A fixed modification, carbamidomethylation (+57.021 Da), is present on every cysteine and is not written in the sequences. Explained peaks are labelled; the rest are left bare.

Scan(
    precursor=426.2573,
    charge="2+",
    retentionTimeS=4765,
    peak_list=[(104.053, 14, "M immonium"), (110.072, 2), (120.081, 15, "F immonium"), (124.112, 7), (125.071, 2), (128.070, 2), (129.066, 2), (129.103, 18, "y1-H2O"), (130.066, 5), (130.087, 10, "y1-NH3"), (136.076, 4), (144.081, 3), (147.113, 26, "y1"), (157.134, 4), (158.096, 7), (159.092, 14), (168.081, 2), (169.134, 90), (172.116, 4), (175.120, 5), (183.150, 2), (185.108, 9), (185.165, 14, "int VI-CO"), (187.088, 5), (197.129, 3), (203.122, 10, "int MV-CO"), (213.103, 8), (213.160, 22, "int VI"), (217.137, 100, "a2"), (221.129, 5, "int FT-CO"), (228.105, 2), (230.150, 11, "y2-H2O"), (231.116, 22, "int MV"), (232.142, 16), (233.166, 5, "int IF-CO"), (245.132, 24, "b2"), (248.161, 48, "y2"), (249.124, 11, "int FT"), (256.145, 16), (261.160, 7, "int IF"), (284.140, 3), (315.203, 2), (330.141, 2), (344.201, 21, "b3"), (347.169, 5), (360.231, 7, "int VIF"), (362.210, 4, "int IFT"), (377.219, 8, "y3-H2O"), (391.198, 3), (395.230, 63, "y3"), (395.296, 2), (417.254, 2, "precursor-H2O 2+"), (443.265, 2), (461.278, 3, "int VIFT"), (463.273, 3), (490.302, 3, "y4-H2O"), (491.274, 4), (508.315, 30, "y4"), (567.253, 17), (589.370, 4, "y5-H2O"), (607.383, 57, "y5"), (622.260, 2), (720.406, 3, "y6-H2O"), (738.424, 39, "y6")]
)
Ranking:
1) IMVIFTK: near certain, 99%
Precursor error: +1.6 ppm | Matched intensity: 70% | Bond coverage: 6 of 6 | Precursor neutral mass: 850.500 Da

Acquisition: Material from Bombyx mori was analysed. The protein sample was treated with trypsin for digestion. Precursors were fragmented using HCD; instrument: Orbitrap Exploris 480.